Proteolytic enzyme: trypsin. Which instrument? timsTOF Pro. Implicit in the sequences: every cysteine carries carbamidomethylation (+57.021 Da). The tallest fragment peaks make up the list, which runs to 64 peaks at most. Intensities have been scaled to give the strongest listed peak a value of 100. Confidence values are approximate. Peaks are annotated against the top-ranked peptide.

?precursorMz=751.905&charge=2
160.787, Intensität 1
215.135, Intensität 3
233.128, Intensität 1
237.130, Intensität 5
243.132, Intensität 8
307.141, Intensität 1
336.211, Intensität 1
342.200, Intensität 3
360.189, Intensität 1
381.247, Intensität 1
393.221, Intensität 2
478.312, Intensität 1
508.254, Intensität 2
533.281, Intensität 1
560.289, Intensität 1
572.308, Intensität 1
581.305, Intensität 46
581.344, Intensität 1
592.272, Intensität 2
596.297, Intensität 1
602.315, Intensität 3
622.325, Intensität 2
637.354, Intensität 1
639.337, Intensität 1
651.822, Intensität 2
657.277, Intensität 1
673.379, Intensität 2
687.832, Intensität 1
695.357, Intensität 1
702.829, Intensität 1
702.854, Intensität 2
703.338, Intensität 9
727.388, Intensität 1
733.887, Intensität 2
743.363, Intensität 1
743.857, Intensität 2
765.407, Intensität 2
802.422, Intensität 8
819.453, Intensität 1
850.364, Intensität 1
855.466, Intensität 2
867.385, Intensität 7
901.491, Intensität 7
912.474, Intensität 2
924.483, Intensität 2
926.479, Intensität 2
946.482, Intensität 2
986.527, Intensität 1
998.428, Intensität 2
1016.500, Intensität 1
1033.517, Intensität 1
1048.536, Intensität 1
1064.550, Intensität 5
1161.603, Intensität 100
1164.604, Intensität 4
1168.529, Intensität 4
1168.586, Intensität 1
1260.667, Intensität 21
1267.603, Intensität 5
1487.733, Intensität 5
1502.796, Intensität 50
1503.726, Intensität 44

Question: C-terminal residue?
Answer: K, that is, lysine.

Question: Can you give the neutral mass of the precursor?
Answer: From (m/z − 1.00728) × 2 we get 1501.795 Da.

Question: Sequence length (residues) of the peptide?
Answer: 12 amino acid residues.

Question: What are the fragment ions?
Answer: y9 at 1161.603; prec at 1502.796; y9^2 at 581.305; y10 at 1260.667; y6 at 802.422; b2 at 243.132; y7 at 901.491; y8 at 1064.550; b3 at 342.200; a2 at 215.135; b5 at 602.315; y5 at 673.379; y10-NH3^2 at 622.325; y11^2 at 695.357; b9-H2O^2 at 533.281; int VPY at 360.189; b8 at 986.527; y2 at 307.141

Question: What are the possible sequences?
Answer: LEVPYVERPICK 0.99
Probably mixed in: VHVGLMQFSTDNR, 2+, precursor 752.37. Ions: b4 at 393.221; b7 at 765.407; y7 at 867.385; b8 at 912.474; y8 at 998.428; y10 at 1168.529; y11 at 1267.603